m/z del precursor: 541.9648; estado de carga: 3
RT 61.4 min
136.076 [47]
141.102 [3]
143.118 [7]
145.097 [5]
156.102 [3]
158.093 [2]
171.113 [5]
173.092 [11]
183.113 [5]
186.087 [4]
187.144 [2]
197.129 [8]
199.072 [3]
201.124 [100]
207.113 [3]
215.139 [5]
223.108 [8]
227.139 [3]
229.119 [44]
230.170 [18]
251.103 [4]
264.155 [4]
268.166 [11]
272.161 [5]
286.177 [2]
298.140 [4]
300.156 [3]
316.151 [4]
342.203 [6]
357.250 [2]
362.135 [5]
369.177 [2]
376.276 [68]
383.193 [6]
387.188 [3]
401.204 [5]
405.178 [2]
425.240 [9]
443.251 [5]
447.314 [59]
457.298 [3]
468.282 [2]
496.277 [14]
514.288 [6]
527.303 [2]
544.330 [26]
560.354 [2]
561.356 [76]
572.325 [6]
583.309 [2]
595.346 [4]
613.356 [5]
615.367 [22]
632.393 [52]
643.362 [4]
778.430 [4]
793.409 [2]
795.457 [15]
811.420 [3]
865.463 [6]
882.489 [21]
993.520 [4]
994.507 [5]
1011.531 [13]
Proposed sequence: DLLTAVESYANAK[TMT6plex], 99%
Mods: a TMT 6/10/11-plex tag on K13
Formula: C69[13C]4H119N16[15N]O24
Share of listed intensity explained: 92%
Bond coverage: 11 of 12
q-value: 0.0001
Protein's organism: Mus musculus
Neutral mass: 1622.873 Da
Order not shown by the fragments: D1-L2
Fragment matches:
m/z 376.276: y1
m/z 447.314: y2
m/z 561.356: y3
m/z 632.393: y4
m/z 795.457: y5
m/z 882.489: y6
m/z 1011.531: y7
m/z 229.119: b2
m/z 342.203: b3
m/z 443.251: b4
m/z 514.288: b5
m/z 613.356: b6
m/z 544.330: y3-NH3
m/z 615.367: y4-NH3
m/z 778.430: y5-NH3
m/z 865.463: y6-NH3
m/z 993.520: y7-H2O
m/z 994.507: y7-NH3
m/z 425.240: b4-H2O
m/z 496.277: b5-H2O
m/z 595.346: b6-H2O
m/z 811.420: b8-H2O
m/z 201.124: a2
m/z 143.118: internal AV-CO
m/z 145.097: internal TA-CO
m/z 158.093: internal AN-CO
m/z 171.113: internal AV
m/z 173.092: internal TA
m/z 186.087: internal AN
m/z 187.144: internal LT-CO
m/z 197.129: internal LT-H2O
m/z 215.139: internal LT
m/z 223.108: internal SY-CO
m/z 251.103: internal SY
m/z 268.166: internal LTA-H2O
m/z 272.161: internal TAV
m/z 286.177: internal LTA
m/z 298.140: internal VES-H2O
m/z 300.156: internal AVE
m/z 316.151: internal VES
m/z 387.188: internal AVES
m/z 401.204: internal TAVE
m/z 136.076: immonium Y
m/z 230.170: intact tag

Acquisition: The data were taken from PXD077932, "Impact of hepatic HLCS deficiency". Organism(s): Mus musculus. Recorded for this sample: run type: fraction series; material: liver; genotype: Hlcs floxed; time: 24 h fasted; tmt mix: eGFP-injected control and iCre-injected Hlcs liver knockout; fraction: 1. The digest was prepared with trypsin. Measured on Orbitrap Fusion Lumos (HCD).